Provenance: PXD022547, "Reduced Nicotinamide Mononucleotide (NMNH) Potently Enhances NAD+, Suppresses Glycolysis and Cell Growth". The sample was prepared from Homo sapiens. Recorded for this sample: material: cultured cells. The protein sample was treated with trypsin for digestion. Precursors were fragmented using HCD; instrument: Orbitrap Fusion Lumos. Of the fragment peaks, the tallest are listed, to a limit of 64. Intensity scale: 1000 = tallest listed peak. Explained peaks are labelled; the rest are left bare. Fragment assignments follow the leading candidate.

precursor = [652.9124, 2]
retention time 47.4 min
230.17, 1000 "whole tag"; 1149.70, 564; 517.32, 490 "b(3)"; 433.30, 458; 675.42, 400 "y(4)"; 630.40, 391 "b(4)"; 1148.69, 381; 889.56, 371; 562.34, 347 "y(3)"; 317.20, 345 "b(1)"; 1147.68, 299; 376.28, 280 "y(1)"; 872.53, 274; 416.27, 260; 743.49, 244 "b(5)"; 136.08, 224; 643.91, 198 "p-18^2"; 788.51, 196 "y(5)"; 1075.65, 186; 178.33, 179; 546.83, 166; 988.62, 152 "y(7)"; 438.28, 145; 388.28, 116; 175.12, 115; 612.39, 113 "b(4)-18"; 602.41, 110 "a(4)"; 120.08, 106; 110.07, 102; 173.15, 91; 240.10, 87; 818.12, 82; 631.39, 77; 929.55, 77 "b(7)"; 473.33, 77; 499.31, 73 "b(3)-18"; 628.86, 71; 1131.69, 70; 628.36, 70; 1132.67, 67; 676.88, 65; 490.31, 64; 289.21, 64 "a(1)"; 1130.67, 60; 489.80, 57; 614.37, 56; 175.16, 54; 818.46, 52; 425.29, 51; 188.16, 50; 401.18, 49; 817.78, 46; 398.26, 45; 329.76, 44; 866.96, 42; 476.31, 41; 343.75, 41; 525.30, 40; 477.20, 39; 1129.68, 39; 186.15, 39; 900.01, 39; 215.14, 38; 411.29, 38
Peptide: [TMT6plex]-SSLLLGEK[TMT6plex] (medium, 65%) / [TMT6plex]-SSLLGLEK[TMT6plex] (very low, 10%) / other (very low, 25%)
Two adjacent residues could be the other way round.
Precursor neutral mass: 1303.810 Da